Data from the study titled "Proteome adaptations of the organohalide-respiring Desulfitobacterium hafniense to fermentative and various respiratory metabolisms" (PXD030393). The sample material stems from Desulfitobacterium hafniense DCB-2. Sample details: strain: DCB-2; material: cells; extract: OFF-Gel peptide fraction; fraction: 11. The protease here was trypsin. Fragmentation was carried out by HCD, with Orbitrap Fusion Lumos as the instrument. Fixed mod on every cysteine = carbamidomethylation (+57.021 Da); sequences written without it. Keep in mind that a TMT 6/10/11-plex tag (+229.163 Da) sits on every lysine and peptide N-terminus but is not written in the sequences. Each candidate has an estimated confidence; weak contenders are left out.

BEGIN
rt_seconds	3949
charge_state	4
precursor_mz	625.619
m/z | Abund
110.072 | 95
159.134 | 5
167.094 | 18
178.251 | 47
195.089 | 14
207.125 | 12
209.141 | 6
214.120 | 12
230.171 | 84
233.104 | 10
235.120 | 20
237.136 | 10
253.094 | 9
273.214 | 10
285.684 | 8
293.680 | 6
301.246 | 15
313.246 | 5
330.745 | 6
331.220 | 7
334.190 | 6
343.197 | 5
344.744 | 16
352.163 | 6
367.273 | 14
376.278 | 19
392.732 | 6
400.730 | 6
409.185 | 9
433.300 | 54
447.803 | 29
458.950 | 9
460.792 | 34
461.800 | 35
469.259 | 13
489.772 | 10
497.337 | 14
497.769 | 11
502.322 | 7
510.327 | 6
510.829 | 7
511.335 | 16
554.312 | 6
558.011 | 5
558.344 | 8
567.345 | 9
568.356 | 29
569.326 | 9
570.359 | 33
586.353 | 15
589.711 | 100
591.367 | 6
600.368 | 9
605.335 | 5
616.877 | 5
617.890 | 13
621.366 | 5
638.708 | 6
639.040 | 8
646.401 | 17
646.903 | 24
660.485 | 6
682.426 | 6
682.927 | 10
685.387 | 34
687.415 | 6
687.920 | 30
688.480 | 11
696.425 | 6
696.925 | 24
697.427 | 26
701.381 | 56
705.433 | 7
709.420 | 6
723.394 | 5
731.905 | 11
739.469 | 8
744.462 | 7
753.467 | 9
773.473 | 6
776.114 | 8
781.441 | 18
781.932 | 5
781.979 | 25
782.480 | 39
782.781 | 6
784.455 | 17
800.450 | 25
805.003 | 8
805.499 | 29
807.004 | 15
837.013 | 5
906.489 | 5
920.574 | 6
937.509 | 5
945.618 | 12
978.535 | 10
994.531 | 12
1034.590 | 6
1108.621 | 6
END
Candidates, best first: none found